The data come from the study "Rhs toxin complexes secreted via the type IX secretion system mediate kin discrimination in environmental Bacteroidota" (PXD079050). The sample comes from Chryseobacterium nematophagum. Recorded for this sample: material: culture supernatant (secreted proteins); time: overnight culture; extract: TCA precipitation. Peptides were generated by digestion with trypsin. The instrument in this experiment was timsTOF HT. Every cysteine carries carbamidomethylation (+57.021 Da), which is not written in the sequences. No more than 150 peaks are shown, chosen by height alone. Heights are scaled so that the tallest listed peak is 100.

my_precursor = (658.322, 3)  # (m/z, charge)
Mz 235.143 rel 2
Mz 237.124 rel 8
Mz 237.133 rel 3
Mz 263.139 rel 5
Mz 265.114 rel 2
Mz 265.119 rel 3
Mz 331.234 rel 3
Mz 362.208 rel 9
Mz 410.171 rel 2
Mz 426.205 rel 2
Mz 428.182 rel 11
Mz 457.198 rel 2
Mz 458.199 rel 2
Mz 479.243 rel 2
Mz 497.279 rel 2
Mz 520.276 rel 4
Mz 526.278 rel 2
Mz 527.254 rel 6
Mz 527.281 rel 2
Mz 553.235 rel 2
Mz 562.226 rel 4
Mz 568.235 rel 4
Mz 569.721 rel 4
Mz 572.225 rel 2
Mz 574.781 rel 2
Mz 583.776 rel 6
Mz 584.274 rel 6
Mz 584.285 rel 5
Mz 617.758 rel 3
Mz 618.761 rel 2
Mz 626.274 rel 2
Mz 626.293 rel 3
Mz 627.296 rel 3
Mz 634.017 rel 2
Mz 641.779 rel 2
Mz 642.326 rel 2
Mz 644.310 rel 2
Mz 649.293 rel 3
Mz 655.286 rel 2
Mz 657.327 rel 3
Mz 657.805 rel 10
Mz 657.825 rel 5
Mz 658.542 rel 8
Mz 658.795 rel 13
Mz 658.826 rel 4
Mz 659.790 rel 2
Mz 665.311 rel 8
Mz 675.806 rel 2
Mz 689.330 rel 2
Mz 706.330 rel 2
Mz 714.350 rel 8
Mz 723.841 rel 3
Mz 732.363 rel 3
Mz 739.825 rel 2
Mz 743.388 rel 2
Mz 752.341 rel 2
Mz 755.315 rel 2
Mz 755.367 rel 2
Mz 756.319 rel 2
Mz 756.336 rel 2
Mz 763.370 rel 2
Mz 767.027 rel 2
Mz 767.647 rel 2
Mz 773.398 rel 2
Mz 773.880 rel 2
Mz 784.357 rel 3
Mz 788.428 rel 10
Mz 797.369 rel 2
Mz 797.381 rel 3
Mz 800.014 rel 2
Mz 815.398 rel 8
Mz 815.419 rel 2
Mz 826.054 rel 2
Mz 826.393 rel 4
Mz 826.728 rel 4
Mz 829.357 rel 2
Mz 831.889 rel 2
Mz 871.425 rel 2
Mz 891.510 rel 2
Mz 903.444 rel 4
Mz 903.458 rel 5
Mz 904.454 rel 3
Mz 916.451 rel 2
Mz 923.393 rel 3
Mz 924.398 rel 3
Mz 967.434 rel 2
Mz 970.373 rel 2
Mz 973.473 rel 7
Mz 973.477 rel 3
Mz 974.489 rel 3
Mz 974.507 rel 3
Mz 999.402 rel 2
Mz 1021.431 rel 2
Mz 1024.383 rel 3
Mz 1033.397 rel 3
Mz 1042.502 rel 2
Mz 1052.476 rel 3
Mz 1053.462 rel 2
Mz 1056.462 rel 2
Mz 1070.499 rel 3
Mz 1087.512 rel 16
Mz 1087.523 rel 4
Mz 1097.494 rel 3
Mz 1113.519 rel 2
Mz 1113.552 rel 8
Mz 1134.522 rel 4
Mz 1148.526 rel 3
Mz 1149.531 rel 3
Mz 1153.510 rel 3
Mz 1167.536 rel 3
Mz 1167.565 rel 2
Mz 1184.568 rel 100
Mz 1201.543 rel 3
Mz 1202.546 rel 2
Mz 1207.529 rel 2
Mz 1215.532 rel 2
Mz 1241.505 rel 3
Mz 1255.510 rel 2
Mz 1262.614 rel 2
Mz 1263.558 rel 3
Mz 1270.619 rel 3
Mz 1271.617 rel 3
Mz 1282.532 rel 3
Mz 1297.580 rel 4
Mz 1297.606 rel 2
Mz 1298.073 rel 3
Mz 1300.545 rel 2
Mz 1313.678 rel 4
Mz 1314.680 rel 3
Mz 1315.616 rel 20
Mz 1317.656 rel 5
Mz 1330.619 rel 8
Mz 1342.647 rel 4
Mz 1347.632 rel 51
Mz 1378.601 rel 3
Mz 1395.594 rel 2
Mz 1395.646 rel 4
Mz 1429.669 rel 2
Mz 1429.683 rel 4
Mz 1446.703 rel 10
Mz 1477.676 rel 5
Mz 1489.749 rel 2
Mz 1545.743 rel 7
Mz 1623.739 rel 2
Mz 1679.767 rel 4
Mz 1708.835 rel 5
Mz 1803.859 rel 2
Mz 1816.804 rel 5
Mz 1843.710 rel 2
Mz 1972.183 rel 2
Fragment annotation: 520.276 [y5], 714.350 [y7 +GH], 815.398 [y8 +T], 916.451 [y9 +T], 973.473 [y10 +G], 1087.512 [y11 +N], 1184.568 [y12 +P], 1347.632 [y13 +Y], 1446.703 [y14 +V], 723.841 [y14²⁺], 1545.743 [y15 +V], 773.398 [y15²⁺], 1708.835 [y16 +Y], 265.119 [b2 +TY], 428.182 [b3 +Y], 527.254 [b4 +V], 797.381 [y8-H2O], 1070.499 [y11-NH3], 1167.536 [y12-NH3], 583.776 [y12-H2O²⁺], 584.274 [y12-NH3²⁺], 1330.619 [y13-NH3], 665.311 [y13-H2O²⁺], 1429.683 [y14-NH3], 410.171 [b3-H2O], 1623.739 [b15-H2O], 237.124 [a2], 235.143 [int. YV-CO], 263.139 [int. YV], 362.208 [int. YVV], 426.205 [int. YYV]
Shortlist:
#1 TYYVVYPNGTTGHSTNAK: confident, 99%
PTMs: none
Formula: C88H129N23O29
Explained intensity: 46%
Bonds covered: 11 of 17
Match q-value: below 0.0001
Order not fixed by the main ion series: T1-Y2, G12-H13, S14-K18